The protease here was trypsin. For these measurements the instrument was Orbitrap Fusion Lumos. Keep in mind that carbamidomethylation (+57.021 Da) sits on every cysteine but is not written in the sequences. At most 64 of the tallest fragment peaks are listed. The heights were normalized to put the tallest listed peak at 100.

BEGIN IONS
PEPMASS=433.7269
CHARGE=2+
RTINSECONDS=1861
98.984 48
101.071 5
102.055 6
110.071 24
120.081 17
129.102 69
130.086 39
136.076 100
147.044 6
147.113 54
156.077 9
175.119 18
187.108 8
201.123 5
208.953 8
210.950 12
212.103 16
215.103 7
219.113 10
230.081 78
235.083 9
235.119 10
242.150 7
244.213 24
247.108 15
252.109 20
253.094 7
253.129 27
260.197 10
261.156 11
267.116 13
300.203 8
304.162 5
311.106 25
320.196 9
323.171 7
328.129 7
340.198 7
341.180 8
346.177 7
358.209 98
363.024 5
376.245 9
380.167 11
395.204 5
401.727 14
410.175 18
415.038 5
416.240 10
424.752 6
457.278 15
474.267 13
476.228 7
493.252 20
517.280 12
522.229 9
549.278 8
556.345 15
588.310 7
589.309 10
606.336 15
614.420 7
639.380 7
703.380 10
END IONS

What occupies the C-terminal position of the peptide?
Lysine, i.e. K.

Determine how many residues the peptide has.
Peptide length = 7 residues.

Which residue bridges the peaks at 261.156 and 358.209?
The difference is 97.053, which corresponds to proline (P), residue mass 97.053.

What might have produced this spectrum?
YM(ox)VVPNK, probability 0.99

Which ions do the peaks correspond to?
* 136.076 = imm Y
* 358.209 = y3
* 129.102 = y1-H2O
* 147.113 = y1
* 130.086 = y1-NH3
* 311.106 = b2
* 410.175 = b3
* 556.345 = y5
* 247.108 = b2-CH4SO
* 457.278 = y4
* 401.727 = precursor-CH4SO++
* 261.156 = y2
* 703.380 = y6
* 341.180 = y3-NH3
* 340.198 = y3-H2O
* 346.177 = b3-CH4SO
* 639.380 = y6-CH4SO

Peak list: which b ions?
b2 and b3.

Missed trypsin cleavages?
The peptide contains none.

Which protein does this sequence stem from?
GH15-like domain-containing protein (EHI_044370, C4M784), residues 117 to 123.

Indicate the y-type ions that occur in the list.
y1, y2, y3, y4, y5 and y6.